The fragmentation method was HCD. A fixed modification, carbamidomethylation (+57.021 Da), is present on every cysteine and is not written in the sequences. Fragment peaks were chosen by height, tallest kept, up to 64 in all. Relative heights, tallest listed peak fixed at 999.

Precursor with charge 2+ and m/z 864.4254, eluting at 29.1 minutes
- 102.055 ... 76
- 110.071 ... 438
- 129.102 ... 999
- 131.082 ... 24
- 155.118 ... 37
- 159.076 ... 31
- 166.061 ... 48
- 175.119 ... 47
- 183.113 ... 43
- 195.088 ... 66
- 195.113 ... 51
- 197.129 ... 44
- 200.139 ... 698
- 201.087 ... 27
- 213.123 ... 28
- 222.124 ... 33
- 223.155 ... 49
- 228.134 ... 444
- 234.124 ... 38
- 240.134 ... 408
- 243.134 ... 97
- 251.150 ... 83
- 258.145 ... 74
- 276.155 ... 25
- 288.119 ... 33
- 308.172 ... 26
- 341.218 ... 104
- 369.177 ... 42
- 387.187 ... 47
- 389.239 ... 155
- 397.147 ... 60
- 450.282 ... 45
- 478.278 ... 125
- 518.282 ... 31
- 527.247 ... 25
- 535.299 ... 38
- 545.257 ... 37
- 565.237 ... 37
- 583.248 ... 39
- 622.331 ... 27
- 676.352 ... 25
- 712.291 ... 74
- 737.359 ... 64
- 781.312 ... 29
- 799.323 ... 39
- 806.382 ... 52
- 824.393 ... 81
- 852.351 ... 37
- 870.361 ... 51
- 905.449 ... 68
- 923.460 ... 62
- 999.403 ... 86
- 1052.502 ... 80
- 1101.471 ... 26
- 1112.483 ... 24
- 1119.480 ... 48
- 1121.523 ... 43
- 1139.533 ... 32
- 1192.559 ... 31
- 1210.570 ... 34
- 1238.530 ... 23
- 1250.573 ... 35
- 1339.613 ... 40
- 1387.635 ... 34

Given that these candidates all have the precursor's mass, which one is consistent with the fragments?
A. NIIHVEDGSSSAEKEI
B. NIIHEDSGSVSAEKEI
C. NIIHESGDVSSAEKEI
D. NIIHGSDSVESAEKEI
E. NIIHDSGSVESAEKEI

D

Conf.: 99%
Annotated peaks:
102.055	imm E
110.071	imm H
131.082	internal SA-CO
159.076	internal SA
195.088	internal HG
200.139	a2
201.087	internal AE
223.155	internal IH-CO
228.134	b2
240.134	internal EK-H2O
243.134	y2-H2O
251.150	internal IH
258.145	internal EK
288.119	internal ESA
308.172	internal IHG
341.218	b3
369.177	internal EKE-H2O
387.187	internal EKE
389.239	y3
397.147	internal HGSD
450.282	a4
478.278	b4
518.282	y4
535.299	b5
545.257	y10-NH3++
622.331	b6
676.352	y6
737.359	b7
806.382	b8-H2O
824.393	b8
905.449	b9-H2O
923.460	b9
1052.502	b10
1121.523	b11-H2O
1139.533	b11
1192.559	b12-H2O
1210.570	b12
1250.573	y12
1339.613	b13
1387.635	y13